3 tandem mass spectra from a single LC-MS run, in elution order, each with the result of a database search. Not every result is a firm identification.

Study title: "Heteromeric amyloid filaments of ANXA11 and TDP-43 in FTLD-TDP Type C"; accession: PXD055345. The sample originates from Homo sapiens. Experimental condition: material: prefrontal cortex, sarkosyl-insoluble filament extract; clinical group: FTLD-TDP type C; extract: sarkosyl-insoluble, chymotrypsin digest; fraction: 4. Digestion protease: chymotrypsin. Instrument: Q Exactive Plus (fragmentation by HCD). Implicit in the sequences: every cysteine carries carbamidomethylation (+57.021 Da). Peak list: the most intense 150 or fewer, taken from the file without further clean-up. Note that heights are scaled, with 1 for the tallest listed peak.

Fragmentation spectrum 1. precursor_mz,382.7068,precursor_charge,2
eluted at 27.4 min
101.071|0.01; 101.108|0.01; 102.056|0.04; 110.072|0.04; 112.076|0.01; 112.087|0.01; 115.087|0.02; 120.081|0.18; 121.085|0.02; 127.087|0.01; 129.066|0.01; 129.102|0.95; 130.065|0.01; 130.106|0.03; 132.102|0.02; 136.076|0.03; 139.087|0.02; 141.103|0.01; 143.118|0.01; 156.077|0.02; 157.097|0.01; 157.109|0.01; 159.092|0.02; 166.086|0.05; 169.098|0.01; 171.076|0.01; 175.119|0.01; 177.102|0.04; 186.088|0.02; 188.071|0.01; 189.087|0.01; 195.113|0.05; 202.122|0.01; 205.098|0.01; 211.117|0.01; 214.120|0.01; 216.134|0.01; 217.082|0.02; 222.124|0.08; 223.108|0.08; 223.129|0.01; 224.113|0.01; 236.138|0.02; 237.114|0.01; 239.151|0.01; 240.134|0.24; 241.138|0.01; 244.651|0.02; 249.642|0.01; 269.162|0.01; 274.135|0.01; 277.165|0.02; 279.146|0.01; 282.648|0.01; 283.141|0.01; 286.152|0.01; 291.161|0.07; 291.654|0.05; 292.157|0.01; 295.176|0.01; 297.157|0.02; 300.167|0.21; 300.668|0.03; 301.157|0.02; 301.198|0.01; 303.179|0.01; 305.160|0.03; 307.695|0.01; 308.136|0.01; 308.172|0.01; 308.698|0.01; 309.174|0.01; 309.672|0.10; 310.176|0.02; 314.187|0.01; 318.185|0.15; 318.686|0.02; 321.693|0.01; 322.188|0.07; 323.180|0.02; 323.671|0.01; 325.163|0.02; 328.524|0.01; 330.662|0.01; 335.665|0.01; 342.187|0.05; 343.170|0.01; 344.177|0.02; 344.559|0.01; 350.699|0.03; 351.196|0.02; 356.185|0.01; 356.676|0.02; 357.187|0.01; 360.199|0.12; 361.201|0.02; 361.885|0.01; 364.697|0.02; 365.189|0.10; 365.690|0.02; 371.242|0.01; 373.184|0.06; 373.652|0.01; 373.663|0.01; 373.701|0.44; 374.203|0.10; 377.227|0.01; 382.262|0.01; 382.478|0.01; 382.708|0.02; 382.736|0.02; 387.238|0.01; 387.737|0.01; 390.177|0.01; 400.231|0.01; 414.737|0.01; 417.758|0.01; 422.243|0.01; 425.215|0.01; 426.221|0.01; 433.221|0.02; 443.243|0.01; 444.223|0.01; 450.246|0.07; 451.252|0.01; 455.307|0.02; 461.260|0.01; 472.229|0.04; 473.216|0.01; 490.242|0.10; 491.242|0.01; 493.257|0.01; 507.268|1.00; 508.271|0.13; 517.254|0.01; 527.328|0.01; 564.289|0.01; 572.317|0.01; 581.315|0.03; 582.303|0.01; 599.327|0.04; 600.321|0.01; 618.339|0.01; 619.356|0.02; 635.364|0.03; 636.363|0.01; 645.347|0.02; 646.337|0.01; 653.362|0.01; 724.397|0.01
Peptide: KEGRAGF
Confidence in the match: more likely than not
Close rivals: KEGARGF, less likely
More than one peptide fits the precursor and some of the fragments.
Annotation (first sequence): int(AG-CO) (101.07), a1 (101.11), imm E (102.06), imm R-NH3 (112.09), imm F (120.08), imm F isotope (121.09), int(AG) (129.07), y1 (166.09), y2-H2O (205.10), y2 (223.11), y2 isotope (224.11), b4++ (236.14), b2-H2O (240.13), b2-H2O isotope (241.14), b6-H2O++ (291.16), b6-NH3++ (291.65), b6-NH3++ isotope (292.16), b3-H2O (297.16), b6++ (300.17), b6++ isotope (300.67), int(EGR-H2O) (325.16), int(GRAG) (342.19), int(EGR) (343.17), p-H2O++ (373.70), p-H2O++ isotope (374.20), p++ (382.71), y4-NH3 (433.22), y4 (450.25), y4 isotope (451.25), y5-NH3 (490.24), y5-NH3 isotope (491.24), y5 (507.27), y5 isotope (508.27), b6-H2O (581.32), b6-NH3 (582.30), b6 (599.33)

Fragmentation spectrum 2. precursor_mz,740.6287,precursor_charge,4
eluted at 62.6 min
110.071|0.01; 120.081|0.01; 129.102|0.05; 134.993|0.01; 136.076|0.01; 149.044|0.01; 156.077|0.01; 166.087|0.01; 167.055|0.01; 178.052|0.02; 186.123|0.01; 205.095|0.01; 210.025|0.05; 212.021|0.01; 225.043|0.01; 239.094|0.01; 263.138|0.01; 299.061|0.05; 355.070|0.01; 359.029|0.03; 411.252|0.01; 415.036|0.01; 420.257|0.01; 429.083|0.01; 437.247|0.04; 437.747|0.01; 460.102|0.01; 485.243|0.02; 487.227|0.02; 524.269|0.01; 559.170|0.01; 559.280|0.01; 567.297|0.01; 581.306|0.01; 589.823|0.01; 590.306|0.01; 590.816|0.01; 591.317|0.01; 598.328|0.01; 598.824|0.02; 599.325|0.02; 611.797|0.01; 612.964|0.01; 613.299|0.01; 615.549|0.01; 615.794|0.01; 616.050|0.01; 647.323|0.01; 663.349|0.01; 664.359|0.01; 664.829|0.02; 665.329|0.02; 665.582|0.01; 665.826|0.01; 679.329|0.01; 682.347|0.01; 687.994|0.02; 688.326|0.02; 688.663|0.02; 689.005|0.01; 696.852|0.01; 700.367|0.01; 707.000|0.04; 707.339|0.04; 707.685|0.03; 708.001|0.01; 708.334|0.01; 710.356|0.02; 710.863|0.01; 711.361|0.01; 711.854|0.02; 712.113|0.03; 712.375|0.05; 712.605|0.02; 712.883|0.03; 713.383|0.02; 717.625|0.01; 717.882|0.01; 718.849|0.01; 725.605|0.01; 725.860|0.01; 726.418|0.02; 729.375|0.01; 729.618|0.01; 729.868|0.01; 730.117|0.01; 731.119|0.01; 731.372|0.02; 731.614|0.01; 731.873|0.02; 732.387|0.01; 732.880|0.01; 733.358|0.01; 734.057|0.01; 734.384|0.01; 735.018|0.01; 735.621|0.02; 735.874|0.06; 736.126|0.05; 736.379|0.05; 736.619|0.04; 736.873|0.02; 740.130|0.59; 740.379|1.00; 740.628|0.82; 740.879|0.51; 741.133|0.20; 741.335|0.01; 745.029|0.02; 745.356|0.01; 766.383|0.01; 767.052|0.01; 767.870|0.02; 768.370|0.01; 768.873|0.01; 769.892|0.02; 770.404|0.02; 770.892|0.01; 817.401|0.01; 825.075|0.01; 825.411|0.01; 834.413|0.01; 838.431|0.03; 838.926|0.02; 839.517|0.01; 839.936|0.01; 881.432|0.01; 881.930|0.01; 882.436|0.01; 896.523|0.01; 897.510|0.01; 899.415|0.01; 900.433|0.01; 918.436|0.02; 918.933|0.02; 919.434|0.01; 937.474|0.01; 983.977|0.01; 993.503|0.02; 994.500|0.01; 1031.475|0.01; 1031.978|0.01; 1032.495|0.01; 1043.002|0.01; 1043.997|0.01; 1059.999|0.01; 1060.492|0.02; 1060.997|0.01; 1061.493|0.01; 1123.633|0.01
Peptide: unidentified

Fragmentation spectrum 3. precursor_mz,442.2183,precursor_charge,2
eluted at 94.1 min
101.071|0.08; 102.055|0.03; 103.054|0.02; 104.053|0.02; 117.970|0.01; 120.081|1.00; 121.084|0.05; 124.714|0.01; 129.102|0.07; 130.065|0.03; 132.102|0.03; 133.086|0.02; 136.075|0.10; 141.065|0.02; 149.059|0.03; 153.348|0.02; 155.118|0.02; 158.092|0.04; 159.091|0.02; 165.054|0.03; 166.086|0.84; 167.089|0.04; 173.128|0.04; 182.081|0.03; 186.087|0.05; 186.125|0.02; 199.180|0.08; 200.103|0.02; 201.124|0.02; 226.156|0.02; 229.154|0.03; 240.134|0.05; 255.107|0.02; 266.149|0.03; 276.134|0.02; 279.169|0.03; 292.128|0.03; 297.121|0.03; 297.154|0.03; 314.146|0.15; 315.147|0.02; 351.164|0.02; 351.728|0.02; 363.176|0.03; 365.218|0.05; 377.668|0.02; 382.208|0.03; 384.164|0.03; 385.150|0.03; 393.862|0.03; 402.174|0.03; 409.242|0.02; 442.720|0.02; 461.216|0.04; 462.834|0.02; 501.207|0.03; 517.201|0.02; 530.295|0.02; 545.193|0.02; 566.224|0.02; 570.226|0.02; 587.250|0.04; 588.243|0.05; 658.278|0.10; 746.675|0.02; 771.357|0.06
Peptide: NAQFGSLF
Confidence in the match: about even
Close rivals: NAQFGSIF, less likely
These differ only by I and L, which have the same mass.
Annotation (first sequence): imm Q (101.07), imm F (120.08), imm F isotope (121.08), a2 (158.09), y1 (166.09), y1 isotope (167.09), int(SL-CO) (173.13), b2 (186.09), int(AQ) (200.10), int(SL) (201.12), int(QF) (276.13), y2 (279.17), int(FGS) (292.13), b3-NH3 (297.12), b3 (314.15), b3 isotope (315.15), b4 (461.22), b5-NH3 (501.21), b6-NH3 (588.24)